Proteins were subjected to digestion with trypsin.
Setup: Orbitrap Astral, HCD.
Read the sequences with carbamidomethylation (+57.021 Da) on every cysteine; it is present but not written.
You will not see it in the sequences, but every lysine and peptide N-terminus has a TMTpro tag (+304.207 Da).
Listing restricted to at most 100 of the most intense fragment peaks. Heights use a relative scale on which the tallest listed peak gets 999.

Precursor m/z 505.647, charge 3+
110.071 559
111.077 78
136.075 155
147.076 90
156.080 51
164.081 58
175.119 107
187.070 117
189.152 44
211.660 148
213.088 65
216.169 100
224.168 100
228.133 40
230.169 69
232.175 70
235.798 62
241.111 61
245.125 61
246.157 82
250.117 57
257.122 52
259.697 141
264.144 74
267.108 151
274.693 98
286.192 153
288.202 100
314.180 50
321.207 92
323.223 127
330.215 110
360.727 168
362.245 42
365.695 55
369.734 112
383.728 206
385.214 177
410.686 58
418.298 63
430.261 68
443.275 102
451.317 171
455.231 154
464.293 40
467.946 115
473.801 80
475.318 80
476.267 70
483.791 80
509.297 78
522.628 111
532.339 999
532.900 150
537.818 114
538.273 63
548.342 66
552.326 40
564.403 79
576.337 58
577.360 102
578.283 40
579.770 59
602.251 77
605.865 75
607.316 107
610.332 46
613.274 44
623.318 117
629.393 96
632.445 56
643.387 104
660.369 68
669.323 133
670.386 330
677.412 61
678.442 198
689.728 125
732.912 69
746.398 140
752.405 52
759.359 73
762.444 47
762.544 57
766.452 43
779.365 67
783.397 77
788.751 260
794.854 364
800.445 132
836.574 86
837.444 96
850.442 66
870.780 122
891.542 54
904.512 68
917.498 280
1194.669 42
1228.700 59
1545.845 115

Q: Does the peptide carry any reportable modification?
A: None.

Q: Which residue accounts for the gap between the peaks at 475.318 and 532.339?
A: The two peaks differ by 57.021; this matches glycine (G), residue mass 57.021.

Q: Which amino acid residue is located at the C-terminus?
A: Lysine, written K.

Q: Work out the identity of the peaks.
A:
110.071: Imm-H
383.728: b5++
451.317: y1
475.318: b2
476.267: b7++
483.791: y6-NH3++
532.339: b3
564.403: y2
577.360: y8++
629.393: b4
678.442: y3
766.452: b5

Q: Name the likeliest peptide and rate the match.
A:
  GIGPHANLK (confident)

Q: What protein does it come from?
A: von Willebrand factor (VWF, P04275), residues 1415 to 1423.